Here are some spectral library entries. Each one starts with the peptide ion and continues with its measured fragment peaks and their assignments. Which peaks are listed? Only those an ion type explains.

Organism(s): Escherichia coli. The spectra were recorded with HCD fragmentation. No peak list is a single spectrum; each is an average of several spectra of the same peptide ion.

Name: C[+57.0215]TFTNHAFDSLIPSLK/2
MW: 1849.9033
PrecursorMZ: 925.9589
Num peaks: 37
129.102 18 y1-18
130.086 5 y1-17
147.113 9 y1
167.081 7 int(PS-18)
185.092 9 int(PS)
201.122 4 int(SL)
244.073 3 b2-18
260.197 12 y2
262.084 7 b2
347.229 8 y3
391.145 4 b3-18
426.271 9 y4-18
444.281 100 y4
557.366 5 y5
582.231 3 b10-18(2+)
591.233 4 b10(2+)
733.305 6 a6
757.485 5 y7
761.300 8 b6
832.336 10 b7
872.512 6 y8
916.958 3 prec-18(2+)
917.451 10 prec-17(2+)
979.415 3 b8
1019.578 6 y9
1090.610 8 y10
1094.421 8 b9
1163.456 5 b10-18
1181.458 6 b10
1227.668 4 y11
1266.544 4 a11
1276.538 13 b11-18
1294.546 14 b11
1379.646 4 a12
1389.629 3 b12-18
1390.615 7 b12-17
1407.636 24 b12
Probability: 99%

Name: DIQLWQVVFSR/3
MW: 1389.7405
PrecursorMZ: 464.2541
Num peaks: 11
101.072 28 imm(Q)
120.082 39 imm(F)
159.092 28 imm(W)
175.121 32 y1
201.125 100 a2
229.120 33 b2
357.179 40 b3
409.223 64 y3
470.262 19 b4
508.292 67 y4
607.362 43 y5
Probability: 99%

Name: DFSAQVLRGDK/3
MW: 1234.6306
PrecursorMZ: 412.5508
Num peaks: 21
86.097 89 imm(L/I)
88.040 11 a1
101.072 22 imm(Q)
120.081 100 imm(F)
129.103 24 y1-18
130.087 16 y1-17
147.113 27 y1
235.108 99 a2
263.103 8 b2
287.135 9 int(SAQ)
341.221 5 int(QVL)
399.236 9 y7-18(2+)
399.729 20 y7-17(2+)
408.241 8 y7(2+)
443.759 11 y8(2+)
475.263 6 y4
487.276 26 y9(2+)
588.349 17 y5
687.417 26 y6
798.447 7 y7-17
815.472 12 y7
Probability: 99%